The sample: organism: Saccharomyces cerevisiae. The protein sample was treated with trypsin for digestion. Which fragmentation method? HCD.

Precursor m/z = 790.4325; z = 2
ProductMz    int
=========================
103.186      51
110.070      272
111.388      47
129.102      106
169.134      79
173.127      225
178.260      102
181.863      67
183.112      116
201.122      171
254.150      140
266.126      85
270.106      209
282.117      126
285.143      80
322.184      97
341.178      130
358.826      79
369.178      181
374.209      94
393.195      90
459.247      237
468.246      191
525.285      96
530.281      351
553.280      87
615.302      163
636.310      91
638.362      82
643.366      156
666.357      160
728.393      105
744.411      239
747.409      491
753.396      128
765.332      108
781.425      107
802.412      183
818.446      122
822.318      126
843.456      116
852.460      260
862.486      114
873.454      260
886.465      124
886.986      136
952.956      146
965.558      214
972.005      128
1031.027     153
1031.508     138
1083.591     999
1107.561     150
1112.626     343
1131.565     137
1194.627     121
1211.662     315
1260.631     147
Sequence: PGDVVFIVSERPHK, probability 99%
PTMs: none | Explained intensity: 30% | Precursor neutral mass: 1578.850 Da | Cleavage: one end was not made by the enzyme | Order not fixed by the main ion series: P1-D3, E10-K14
Fragment annotation: 110.070 [immonium H] | 129.102 [y1-H2O] | 270.106 [b3] | 341.178 [a4] | 369.178 [b4] | 468.246 [b5] | 615.302 [b6] | 666.357 [y5] | 728.393 [b7] | 753.396 [y6] | 781.425 [p-H2O^2] | 852.460 [y7] | 965.558 [y8] | 1112.626 [y9] | 1211.662 [y10]